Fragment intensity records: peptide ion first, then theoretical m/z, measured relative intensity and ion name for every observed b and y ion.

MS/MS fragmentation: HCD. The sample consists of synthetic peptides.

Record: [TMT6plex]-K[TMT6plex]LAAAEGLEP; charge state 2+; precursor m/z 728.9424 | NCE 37
[116.071, 12] y1
[245.113, 28] y2
[358.197, 1] y3
[457.315, 13] b5^2
[521.837, 25] b6^2
[550.347, 100] b7^2
[587.428, 6] b1
[606.889, 32] b8^2
[671.411, 24] b9^2
[700.512, 2] b2
[771.549, 4] b3
[842.586, 4] b4
[913.624, 3] b5
[1042.666, 3] b6
[1099.688, 10] b7
[1212.772, 5] b8
[1341.814, 1] b9

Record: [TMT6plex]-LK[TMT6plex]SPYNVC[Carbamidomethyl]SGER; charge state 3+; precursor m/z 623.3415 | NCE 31
[175.119, 93] y1
[304.162, 2] y2
[304.626, 2] y5^2
[343.254, 21] b1
[350.760, 35] b2^2
[361.183, 6] y3
[394.276, 84] b3^2
[442.802, 3] b4^2
[448.215, 16] y4
[524.334, 45] b5^2
[541.240, 6] y9^2
[581.355, 100] b6^2
[608.246, 31] y5
[630.889, 51] b7^2
[707.314, 19] y6
[710.905, 35] b8^2
[754.421, 17] b9^2
[763.385, 41] y11^2
[782.932, 26] b10^2
[821.357, 31] y7
[847.453, 75] b11^2
[984.420, 12] y8
[1047.660, 3] b5
[1081.473, 39] y9
[1161.703, 3] b6
[1168.505, 20] y10
[1260.772, 2] b7

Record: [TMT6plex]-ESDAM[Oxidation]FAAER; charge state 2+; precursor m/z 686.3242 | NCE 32
[175.119, 77] y1
[304.162, 5] y2
[359.213, 31] b1
[375.199, 5] y3
[446.236, 14] y4
[463.705, 10] y8^2
[561.272, 100] b3
[593.304, 9] y5
[632.309, 20] b4
[740.340, 2] y6
[779.344, 24] b5
[811.377, 32] y7
[926.413, 13] b6
[997.450, 12] b7
[1013.436, 12] y9
[1068.487, 10] b8
[1197.530, 19] b9

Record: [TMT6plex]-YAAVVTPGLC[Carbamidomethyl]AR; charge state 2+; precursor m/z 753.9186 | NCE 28
[175.119, 32] y1
[246.156, 6] y2
[393.234, 100] b1
[406.187, 6] y3
[464.271, 79] b2
[535.308, 85] b3
[634.376, 93] b4
[673.345, 54] y6
[733.445, 80] b5
[774.393, 65] y7
[834.492, 89] b6
[873.461, 78] y8
[972.530, 43] y9
[988.567, 6] b8
[1043.567, 53] y10
[1101.651, 12] b9
[1114.604, 70] y11
[1261.681, 7] b10
[1332.718, 8] b11

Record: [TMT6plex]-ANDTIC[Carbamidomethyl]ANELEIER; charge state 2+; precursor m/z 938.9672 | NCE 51
[175.119, 66] y1
[301.207, 31] b1
[304.162, 8] y2
[415.250, 21] b2
[417.246, 10] y3
[530.277, 100] b3
[546.288, 2] y4
[631.325, 45] b4
[659.372, 3] y5
[744.409, 14] b5
[904.440, 5] b6
[975.477, 1] b7
[1089.520, 1] b8

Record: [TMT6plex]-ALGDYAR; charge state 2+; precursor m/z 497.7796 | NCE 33
[175.119, 47] y1
[246.156, 3] y2
[301.207, 17] b1
[409.219, 96] y3
[414.291, 8] b2
[471.313, 5] b3
[581.268, 6] y5
[586.340, 100] b4
[694.352, 8] y6
[749.403, 23] b5
[820.440, 15] b6

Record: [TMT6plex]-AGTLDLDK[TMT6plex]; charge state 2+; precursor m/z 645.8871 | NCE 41
[301.207, 29] b1
[358.229, 16] b2
[376.276, 100] y1
[459.276, 31] b3
[491.303, 19] y2
[572.361, 15] b4
[604.387, 45] y3
[687.387, 84] b5
[719.414, 18] y4
[800.472, 10] b6
[832.498, 10] y5
[915.498, 38] b7
[990.567, 13] y7

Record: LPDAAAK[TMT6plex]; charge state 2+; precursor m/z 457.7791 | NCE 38
[211.144, 9] b2
[326.171, 18] b3
[376.276, 58] y1
[397.208, 6] b4
[401.237, 39] y6^2
[447.313, 100] y2
[468.245, 2] b5
[518.350, 71] y3
[589.387, 74] y4
[704.414, 89] y5
[801.467, 8] y6

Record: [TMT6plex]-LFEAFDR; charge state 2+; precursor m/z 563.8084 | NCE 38
[175.119, 100] y1
[290.146, 4] y2
[343.254, 24] b1
[437.214, 2] y3
[490.323, 11] b2
[508.251, 17] y4
[619.365, 23] b3
[637.294, 3] y5
[690.402, 21] b4
[784.362, 11] y6
[837.471, 5] b5
[952.498, 15] b6

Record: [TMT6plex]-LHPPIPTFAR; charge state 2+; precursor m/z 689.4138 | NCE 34
[175.119, 13] y1
[343.254, 63] b1
[393.224, 1] y3
[394.255, 6] b5^2
[449.761, 15] y8^2
[480.313, 71] b2
[493.305, 1] b7^2
[518.290, 8] y9^2
[577.366, 3] b3
[591.325, 9] y5
[602.358, 1] b9^2
[787.503, 6] b5
[801.462, 16] y7
[898.515, 100] y8
[1035.573, 22] y9
[1203.709, 3] b9

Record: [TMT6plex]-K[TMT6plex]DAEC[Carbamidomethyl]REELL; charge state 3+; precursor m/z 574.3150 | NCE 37
[132.102, 12] y1
[245.186, 7] y2
[294.218, 8] b1^2
[351.731, 100] b2^2
[387.250, 8] b3^2
[451.771, 34] b4^2
[531.786, 12] b5^2
[609.837, 1] b6^2
[659.372, 2] y5
[674.358, 2] b7^2
[702.455, 1] b2
[738.880, 6] b8^2
[795.422, 2] b9^2
[819.403, 10] y6
[948.445, 2] y7
[1019.483, 16] y8
[1134.510, 4] y9

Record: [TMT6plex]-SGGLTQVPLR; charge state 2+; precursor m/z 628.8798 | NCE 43
[175.119, 93] y1
[288.203, 5] y2
[317.202, 17] b1
[374.224, 9] b2
[385.256, 50] y3
[431.245, 36] b3
[484.324, 14] y4
[544.329, 57] b4
[612.383, 9] y5
[645.377, 55] b5
[713.430, 8] y6
[773.435, 100] b6
[826.515, 4] y7
[872.504, 28] b7
[883.536, 7] y8
[940.557, 19] y9